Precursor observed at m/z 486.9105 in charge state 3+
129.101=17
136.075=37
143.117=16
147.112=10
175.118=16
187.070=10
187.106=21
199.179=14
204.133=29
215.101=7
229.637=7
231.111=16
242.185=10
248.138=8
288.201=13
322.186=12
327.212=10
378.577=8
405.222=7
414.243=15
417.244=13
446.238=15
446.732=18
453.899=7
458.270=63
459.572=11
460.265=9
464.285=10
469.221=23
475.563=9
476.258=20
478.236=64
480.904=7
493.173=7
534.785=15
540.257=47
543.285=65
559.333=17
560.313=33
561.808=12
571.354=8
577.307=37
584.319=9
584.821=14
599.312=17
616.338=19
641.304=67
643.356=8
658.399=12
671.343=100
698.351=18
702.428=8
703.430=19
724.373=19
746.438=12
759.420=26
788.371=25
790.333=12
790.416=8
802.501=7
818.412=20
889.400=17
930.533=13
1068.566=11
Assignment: [Carbamidomethyl]-RISEQFTAM[Oxidation]FR
Confidence: moderate
Close rivals: none found
Assigned peaks:
| m/z | ion |
|---|---|
| 175.118 | y1 |
| 322.186 | y2 |
| 469.221 | y3 |
| 540.257 | y4 |
| 641.304 | y5 |
| 788.371 | y6 |
| 327.212 | b2 |
| 414.243 | b3 |
| 543.285 | b4 |
| 671.343 | b5 |
| 818.412 | b6 |
| 405.222 | y3-CH4SO |
| 476.258 | y4-CH4SO |
| 577.307 | y5-CH4SO |
| 724.373 | y6-CH4SO |
| 790.416 | a6 |
| 480.904 | p-H2O 3+ |

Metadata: Sample source (organism): Homo sapiens. The proteins had been digested by trypsin. The mass spectrometer used was Orbitrap Fusion Lumos, with HCD as the fragmentation method.